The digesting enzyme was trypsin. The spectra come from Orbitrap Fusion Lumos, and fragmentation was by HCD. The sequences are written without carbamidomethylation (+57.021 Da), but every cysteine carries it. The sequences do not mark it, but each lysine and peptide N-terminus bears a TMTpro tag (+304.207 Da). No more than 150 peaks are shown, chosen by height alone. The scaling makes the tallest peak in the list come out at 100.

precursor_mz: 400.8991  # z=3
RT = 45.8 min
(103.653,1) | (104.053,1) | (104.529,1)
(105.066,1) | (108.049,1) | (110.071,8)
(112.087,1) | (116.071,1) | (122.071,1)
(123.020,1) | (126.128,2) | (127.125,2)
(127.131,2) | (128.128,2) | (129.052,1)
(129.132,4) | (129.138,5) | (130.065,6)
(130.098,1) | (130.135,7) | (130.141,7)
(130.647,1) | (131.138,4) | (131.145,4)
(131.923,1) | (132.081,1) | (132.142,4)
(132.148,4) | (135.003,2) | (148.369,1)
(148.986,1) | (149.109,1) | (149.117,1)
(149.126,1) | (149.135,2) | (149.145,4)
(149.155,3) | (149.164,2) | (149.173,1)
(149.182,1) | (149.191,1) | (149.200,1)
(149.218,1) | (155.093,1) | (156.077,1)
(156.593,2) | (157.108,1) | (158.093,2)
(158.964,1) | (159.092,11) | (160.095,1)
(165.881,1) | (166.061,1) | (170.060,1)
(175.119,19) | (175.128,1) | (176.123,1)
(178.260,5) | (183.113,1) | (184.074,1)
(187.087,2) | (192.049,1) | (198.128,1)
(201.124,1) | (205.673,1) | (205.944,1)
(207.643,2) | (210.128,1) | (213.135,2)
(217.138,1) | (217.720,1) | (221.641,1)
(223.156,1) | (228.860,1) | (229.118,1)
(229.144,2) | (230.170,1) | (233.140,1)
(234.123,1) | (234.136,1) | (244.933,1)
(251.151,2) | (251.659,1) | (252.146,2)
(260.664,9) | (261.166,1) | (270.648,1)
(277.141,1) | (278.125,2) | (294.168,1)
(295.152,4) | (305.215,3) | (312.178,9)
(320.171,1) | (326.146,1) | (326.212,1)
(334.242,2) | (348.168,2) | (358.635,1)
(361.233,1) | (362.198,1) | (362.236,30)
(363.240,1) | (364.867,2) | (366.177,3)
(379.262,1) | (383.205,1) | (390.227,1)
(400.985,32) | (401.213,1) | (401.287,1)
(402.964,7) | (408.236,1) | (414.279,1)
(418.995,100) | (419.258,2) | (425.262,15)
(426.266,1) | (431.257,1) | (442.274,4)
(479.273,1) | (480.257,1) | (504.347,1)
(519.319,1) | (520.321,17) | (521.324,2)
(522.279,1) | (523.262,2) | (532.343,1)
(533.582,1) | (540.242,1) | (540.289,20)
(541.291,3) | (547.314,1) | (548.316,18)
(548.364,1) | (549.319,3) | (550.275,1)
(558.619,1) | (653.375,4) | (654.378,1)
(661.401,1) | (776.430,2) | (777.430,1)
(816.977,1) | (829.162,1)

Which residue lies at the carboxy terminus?
Arginine (R).

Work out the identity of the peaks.
- y1 +R, 175.12
- y2 +H, 312.18
- y2^2, 156.59
- y3 +L, 425.26
- y3^2, 213.14
- y4 +D, 540.29
- y4^2, 270.65
- y5 +I, 653.38
- b1 +G, 362.24
- b2 +W, 548.32
- b3 +I, 661.40
- b4 +D, 776.43
- y1-18, 157.11
- y1-17, 158.09
- y2-18, 294.17
- y2-17, 295.15
- y3-17, 408.24
- y4-18, 522.28
- y4-17, 523.26
- a1, 334.24
- a2, 520.32
- internal ID-28, 201.12
- internal LH-28, 223.16
- internal ID, 229.12
- internal LH, 251.15
- internal DLH, 366.18
- imm H, 110.07
- imm R-17, 112.09
- imm W, 159.09
- whole tag, 305.22
- tag reporter, 126.13
- tag reporter, 127.13
- tag reporter, 127.13
- tag reporter, 128.13
- tag reporter, 129.13
- tag reporter, 129.14
- tag reporter, 130.14
- tag reporter, 130.14
- tag reporter, 131.14
- tag reporter, 131.15
- tag reporter, 132.14
- tag reporter, 132.15
- imm W iso1, 160.10
- y1 iso1, 176.12
- b1 iso1, 363.24
- y3 iso1, 426.27
- a2 iso1, 521.32
- y4 iso1, 541.29
- b2 iso1, 549.32
- y5 iso1, 654.38
- b4 iso1, 777.43

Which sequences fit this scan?
GWIDLHR, probability 99%

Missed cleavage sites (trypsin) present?
No missed sites.

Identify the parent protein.
Core-binding factor subunit beta (Cbfb, Q08024), residues 112 to 118.